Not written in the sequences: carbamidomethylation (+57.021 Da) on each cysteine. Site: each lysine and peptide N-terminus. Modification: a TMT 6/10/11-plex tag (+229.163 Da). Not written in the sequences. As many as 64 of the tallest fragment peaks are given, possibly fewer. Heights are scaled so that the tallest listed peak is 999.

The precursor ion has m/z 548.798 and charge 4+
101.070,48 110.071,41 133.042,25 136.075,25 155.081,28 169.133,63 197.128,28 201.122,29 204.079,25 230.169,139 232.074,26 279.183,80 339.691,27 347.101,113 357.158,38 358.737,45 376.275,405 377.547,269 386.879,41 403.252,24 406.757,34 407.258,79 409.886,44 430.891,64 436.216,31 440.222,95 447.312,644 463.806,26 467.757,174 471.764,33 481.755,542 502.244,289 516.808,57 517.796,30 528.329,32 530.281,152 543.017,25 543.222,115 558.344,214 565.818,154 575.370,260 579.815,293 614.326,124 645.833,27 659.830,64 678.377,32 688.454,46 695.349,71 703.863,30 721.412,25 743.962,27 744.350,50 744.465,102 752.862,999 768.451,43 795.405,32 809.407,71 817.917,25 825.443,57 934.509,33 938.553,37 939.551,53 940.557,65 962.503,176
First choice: RYEFHPVCADLQAK
Match confidence: 99%
Other contenders: none in contention
Modified residues: only the fixed ones
Molecular formula: C93[13C]8H156N24[15N]2O26S
Theoretical neutral mass: 2191.1614 Da
Matched intensity: 74%
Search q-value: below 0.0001
Organism: Felis catus
Precursor neutral mass: 2191.163 Da
What each peak is:
101.070,48[imm. Q] 110.071,41[imm. H] 133.042,25[imm. C(cam)] 136.075,25[imm. Y] 155.081,28[?] 169.133,63[PV-CO internal] 197.128,28[PV internal] 201.122,29[?] 204.079,25[CA-CO internal] 230.169,139[tag ion] 232.074,26[CA internal] 279.183,80[?] 339.691,27[b3²⁺] 347.101,113[CAD internal] 357.158,38[PVC internal] 358.737,45[?] 376.275,405[y1] 377.547,269[?] 386.879,41[b7³⁺] 403.252,24[?] 406.757,34[?] 407.258,79[?] 409.886,44[?] 430.891,64[?] 436.216,31[?] 440.222,95[b8³⁺] 447.312,644[y2] 463.806,26[?] 467.757,174[?] 471.764,33[?] 481.755,542[b5²⁺] 502.244,289[b10³⁺] 516.808,57[?] 517.796,30[?] 528.329,32[?] 530.281,152[b6²⁺] 543.017,25[?] 543.222,115[PVCAD internal] 558.344,214[y3-NH3] 565.818,154[?] 575.370,260[y3] 579.815,293[b7²⁺] 614.326,124[?] 645.833,27[?] 659.830,64[b8²⁺] 678.377,32[b3] 688.454,46[y4] 695.349,71[b9²⁺] 703.863,30[?] 721.412,25[?] 743.962,27[?] 744.350,50[b10-NH3²⁺] 744.465,102[?] 752.862,999[b10²⁺] 768.451,43[?] 795.405,32[?] 809.407,71[b11²⁺] 817.917,25[?] 825.443,57[b4] 934.509,33[a5] 938.553,37[?] 939.551,53[?] 940.557,65[?] 962.503,176[b5]

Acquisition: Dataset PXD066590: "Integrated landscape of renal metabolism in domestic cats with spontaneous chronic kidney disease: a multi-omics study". Organism of origin: Felis catus. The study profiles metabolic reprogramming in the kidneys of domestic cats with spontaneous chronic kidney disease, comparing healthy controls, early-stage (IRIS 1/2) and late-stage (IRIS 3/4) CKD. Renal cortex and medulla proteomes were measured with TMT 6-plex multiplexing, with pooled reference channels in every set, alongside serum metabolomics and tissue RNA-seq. Sample details: material: kidney cortex. Protease: trypsin. Instrument | Orbitrap Fusion Lumos.